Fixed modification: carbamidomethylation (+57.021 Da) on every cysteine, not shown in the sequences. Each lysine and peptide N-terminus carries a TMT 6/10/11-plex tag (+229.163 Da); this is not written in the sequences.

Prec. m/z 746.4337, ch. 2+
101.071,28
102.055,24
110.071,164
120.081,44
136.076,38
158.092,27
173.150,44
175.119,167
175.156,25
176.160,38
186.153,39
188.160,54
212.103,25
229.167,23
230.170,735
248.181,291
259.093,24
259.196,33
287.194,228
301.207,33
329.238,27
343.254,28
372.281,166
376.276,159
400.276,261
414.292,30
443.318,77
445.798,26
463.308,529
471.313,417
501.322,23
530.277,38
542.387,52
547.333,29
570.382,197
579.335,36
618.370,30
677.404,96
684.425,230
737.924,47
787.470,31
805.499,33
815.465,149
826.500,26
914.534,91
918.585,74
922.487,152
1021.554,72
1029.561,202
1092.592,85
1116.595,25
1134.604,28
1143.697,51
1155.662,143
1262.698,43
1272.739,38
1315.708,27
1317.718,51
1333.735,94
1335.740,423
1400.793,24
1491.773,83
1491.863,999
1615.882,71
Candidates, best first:
* GLAVNMVDSK: 0.99
Formula: C59[13C]8H116N14[15N]2O19S | Monoisotopic mass: 1490.8532 Da | Error: -0.3 ppm | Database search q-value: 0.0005 | Stretches of unproven order: none
Peak annotations:
1491.863  prec
230.170  intact tag
463.308  y2
471.313  b3
400.276  b2
684.425  b5
287.194  b1
1029.561  b8
570.382  b4
372.281  a2
376.276  y1
922.487  y6
815.465  b6
677.404  y4
914.534  b7
1092.592  y8
443.318  a3
1021.554  y7
542.387  a4
737.924  prec-17^2+
259.196  a1
787.470  a6
1116.595  b9

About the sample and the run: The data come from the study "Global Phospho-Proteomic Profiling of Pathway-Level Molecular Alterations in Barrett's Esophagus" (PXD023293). The sample comes from Homo sapiens. Recorded for this sample: material: esophageal biopsy; multiplexed: Barrett's esophagus, paired adjacent normal and non-Barrett's control biopsies. Digestion enzyme: trypsin. The instrument was Q Exactive HF-X. Fragments with a clear isotope pattern were recalculated as singly charged ions.